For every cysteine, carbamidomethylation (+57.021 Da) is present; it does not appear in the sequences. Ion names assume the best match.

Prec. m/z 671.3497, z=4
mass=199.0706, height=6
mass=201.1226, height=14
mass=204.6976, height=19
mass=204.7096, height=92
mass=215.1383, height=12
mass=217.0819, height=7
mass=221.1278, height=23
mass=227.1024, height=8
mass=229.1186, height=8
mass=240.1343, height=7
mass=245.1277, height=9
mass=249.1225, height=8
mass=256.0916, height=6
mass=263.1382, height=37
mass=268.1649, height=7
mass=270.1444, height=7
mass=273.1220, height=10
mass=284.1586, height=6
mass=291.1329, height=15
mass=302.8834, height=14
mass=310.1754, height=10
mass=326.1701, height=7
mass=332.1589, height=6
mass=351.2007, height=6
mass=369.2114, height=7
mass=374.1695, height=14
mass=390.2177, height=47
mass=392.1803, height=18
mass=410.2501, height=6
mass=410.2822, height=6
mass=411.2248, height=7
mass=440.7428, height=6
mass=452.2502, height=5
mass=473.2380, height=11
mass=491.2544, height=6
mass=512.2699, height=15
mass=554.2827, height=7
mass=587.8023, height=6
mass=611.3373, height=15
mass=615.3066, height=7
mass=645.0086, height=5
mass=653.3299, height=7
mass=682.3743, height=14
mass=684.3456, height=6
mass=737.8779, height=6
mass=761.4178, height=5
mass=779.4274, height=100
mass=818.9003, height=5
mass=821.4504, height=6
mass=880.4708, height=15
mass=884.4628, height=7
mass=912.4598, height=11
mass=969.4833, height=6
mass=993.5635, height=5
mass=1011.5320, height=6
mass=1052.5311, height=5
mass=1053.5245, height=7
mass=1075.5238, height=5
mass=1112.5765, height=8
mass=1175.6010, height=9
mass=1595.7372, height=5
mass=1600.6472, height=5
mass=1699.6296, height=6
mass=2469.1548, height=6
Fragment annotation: 199.07 -> int. SE-18, 201.12 -> int. TV, 215.14 -> int. LT, 217.08 -> int. SE, 221.13 -> int. FT-28, 227.10 -> int. PE, 229.12 -> int. EV, 249.12 -> int. FT, 263.14 -> a2, 268.16 -> int. PAV, 270.14 -> int. TPA, 273.12 -> b2-18, 291.13 -> b2, 310.18 -> y2, 326.17 -> int. PEV, 369.21 -> int. TPAV, 374.17 -> b3-18, 390.22 -> y7(2+), 392.18 -> b3, 411.22 -> y3, 440.74 -> y8(2+), 473.24 -> b4-18, 512.27 -> y4, 554.28 -> int. PEVID, 587.80 -> b10(2+), 611.34 -> y5, 682.37 -> y6, 761.42 -> y7-18, 779.43 -> y7, 880.47 -> y8, 993.56 -> y9, 1075.52 -> b9
Top hit: (+42.01)-TFTVTEKPEVIDASELTPAVTTYK
P(correct): 0.85
Lower-ranked matches: none
PTMs: acetylation on the N-terminus | Molecular formula: C121H192N26O42 | Calculated monoisotopic mass: 2681.3687 Da | Matched intensity: 61% | Bond coverage: 12 of 23 | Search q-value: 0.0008 | Source protein: Immunoglobulin G-binding protein G (spg, P06654) | Residues: 277-300 | Organism: Streptococcus sp. | Observed mass: 2681.370 Da | Order taken from the database: T1-F2, V4-E9, I11-E15, Y23-K24

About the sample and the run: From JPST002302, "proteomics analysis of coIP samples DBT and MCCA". The sample analysed here came from Mus musculus. Enzymatic digestion was performed using trypsin. Fragmentation by HCD; spectra measured on Q Exactive.